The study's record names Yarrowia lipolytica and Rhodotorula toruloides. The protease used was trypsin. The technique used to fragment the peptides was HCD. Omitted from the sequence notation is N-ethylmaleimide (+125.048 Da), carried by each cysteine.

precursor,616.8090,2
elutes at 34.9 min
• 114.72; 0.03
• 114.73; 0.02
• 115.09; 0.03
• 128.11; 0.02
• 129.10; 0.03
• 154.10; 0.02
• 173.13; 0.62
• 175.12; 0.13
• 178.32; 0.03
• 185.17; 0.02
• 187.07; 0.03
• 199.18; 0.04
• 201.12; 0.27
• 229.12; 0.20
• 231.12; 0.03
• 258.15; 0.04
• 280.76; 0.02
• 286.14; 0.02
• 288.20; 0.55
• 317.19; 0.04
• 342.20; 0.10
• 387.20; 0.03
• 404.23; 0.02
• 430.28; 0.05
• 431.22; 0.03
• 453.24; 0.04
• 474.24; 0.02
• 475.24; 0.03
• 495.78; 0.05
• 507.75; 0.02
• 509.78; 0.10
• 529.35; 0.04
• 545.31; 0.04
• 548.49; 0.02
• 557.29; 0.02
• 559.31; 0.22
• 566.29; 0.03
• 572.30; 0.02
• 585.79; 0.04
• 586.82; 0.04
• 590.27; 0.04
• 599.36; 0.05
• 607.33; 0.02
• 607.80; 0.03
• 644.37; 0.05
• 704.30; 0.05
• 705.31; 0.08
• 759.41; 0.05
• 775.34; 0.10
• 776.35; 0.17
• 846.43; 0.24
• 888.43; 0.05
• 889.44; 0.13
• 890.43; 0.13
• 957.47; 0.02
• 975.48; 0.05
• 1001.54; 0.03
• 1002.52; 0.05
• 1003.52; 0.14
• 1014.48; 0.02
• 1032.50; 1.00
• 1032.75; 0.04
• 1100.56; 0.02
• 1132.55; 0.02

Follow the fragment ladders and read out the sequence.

The neutral mass calculated from the precursor m/z 616.8090 and charge 2+ is 1231.603 Da.

y series, read from the C-terminus, beginning at water plus a proton (19.018):
y1 175.12: +156.10 = R
y3 317.19: +142.07 = tentatively A + A
y4 430.28: +113.09 = L/I
y5 529.35: +99.07 = V
y6 644.37: +115.02 = D
y7 759.41: +115.04 = D
y8 846.43: +87.02 = S
y9 975.48: +129.05 = E
y10 1032.50: +57.02 = G
Whole peptide (MH+) minus the last y ion: 200.11 = perhaps L/I + S, or T + V (order unknown)

b ions: N-terminus first, starting mass one proton (1.007):
b2 201.12: +200.11 = perhaps L/I + S, or T + V (order unknown)
b3 258.15: +57.03 = G

These steps get as far as [200.11]GESDDVL[142.07]R, leaving the gaps open. L is written for L/I.

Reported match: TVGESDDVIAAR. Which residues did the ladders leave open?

TV accounts for the 200.11 gap (calc. 200.116).
AA accounts for the 142.07 gap (calc. 142.074).
Calculated mass 1231.604 Da; observed 1231.603 Da.

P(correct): 99%
Matched peaks: a2 = 173.13, y1 = 175.12, int. GE = 187.07, b2 = 201.12, b3 = 258.15, int. VGE = 286.14, y3 = 317.19, y4 = 430.28, y10-H2O++ = 507.75, y5 = 529.35, y11-H2O++ = 557.29, y11++ = 566.29, parent-H2O++ = 607.80, y6 = 644.37, y7 = 759.41, y8 = 846.43, y9-H2O = 957.47, y9 = 975.48, y10-H2O = 1014.48, y10 = 1032.50